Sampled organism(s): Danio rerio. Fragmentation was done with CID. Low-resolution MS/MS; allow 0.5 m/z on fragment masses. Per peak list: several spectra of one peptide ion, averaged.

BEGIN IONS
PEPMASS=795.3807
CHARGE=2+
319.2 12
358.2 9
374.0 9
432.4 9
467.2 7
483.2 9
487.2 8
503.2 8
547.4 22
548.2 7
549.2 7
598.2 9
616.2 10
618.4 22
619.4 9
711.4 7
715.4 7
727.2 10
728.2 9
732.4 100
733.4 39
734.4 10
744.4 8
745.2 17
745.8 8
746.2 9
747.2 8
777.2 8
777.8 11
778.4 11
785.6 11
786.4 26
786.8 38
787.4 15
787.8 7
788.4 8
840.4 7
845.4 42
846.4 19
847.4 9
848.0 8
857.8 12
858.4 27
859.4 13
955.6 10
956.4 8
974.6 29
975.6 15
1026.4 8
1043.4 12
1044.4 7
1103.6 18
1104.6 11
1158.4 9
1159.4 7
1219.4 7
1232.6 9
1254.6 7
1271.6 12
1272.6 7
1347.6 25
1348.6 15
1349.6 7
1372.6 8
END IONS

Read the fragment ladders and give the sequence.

The uncharged mass of the precursor at m/z 795.3807 (2+) is 1588.747 Da.

y series read C-terminus first; origin at water plus a proton (19.018):
y ion 319.2: +300.2 = a gap, perhaps H + Y, or N + W
y ion 432.4: +113.2 = L/I
y ion 547.4: +115.0 = D
y ion 618.4: +71.0 = A
y ion 732.4: +114.0 = N
y ion 845.4: +113.0 = L/I
y ion 974.6: +129.2 = E
y ion 1103.6: +129.0 = E
y ion 1232.6: +129.0 = E
y ion 1347.6: +115.0 = D
From the last y ion to the intact peptide (MH+): 242.2 = a gap, perhaps E + L/I, or K/Q + N

b ladder from the N-terminus, baseline proton = 1.007:
b ion 358.2: +357.2 = residues left unassigned
b ion 487.2: +129.0 = E
b ion 616.2: +129.0 = E
b ion 745.2: +129.0 = E
b ion 858.4: +113.2 = L/I
b ion 1043.4: +185.0 = a gap, perhaps A + N, or G + K/Q
b ion 1158.4: +115.0 = D
b ion 1271.6: +113.2 = L/I
b ion 1372.6: +101.0 = T
Final b -> MH+ less water: 199.1 = a gap, perhaps A + K/Q

Partial sequence: [242.2 Da]DEEELNADLT[199.1 Da]. L stands for leucine or isoleucine, which have the same mass.

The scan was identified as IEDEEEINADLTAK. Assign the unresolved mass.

242.2: IE, 242.127 by calculation
199.1: AK, 199.132 by calculation
Total: 1588.747 Da calculated, 1588.747 Da from the precursor.

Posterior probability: 99%
What each peak is: y3 = 319.2, b3 = 358.2, y4 = 432.4, b4 = 487.2, y5 = 547.4, b5-H2O = 598.2, b5 = 616.2, y6 = 618.4, y6 M+1 = 619.4, y7-NH3 = 715.4, b6-H2O = 727.2, y7 = 732.4, y7 M+1 = 733.4, b6 = 745.2, precursor-H2O++ = 786.8, b7-H2O = 840.4, y8 = 845.4, y8 M+1 = 846.4, b7 = 858.4, b7 M+1 = 859.4, y9 = 974.6, y9 M+1 = 975.6, b9-NH3 = 1026.4, b9 = 1043.4, b9 M+1 = 1044.4, y10 = 1103.6, y10 M+1 = 1104.6, b10 = 1158.4, b10 M+1 = 1159.4, y11 = 1232.6, b11-NH3 = 1254.6, b11 = 1271.6, b11 M+1 = 1272.6, y12 = 1347.6, y12 M+1 = 1348.6, b12 = 1372.6